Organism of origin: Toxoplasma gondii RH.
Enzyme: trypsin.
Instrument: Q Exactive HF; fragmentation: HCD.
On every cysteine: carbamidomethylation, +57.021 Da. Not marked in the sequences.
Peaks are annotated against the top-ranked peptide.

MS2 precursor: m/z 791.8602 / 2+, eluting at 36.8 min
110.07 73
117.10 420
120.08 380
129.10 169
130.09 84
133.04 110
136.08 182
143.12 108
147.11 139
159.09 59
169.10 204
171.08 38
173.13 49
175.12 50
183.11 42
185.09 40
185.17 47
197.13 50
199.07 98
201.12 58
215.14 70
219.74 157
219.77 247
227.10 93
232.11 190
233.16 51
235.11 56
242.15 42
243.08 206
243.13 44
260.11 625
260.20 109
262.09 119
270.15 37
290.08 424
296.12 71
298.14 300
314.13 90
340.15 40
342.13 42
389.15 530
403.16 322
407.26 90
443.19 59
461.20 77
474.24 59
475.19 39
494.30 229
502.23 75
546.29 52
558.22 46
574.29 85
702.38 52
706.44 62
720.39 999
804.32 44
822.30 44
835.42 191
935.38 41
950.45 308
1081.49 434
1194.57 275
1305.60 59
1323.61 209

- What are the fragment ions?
  120.08: imm(F), 129.10: y1-H2O, 130.09: y1-NH3, 133.04: imm(C(cam)), 147.11: y1, 215.14: int(EL-CO), 227.10: int(PE), 232.11: a2, 235.11: int(SF), 243.13: int(EL), 260.11: b2, 260.20: y2, 262.09: int(CE-CO), 290.08: int(CE), 296.12: int(PES-H2O), 314.13: int(PES), 342.13: int(DPE), 389.15: b3, 403.16: int(CEL), 407.26: y3, 461.20: int(PESF), 474.24: a4, 475.19: int(LMDD), 494.30: y4, 502.23: b4, 574.29: int(PESFL), 702.38: y6-H2O, 720.39: y6, 835.42: y7, 950.45: y8, 1081.49: y9, 1194.57: y10, 1305.60: y11-H2O, 1323.61: y11

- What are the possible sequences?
  VCELMDDPESFLK
ID confidence: 0.99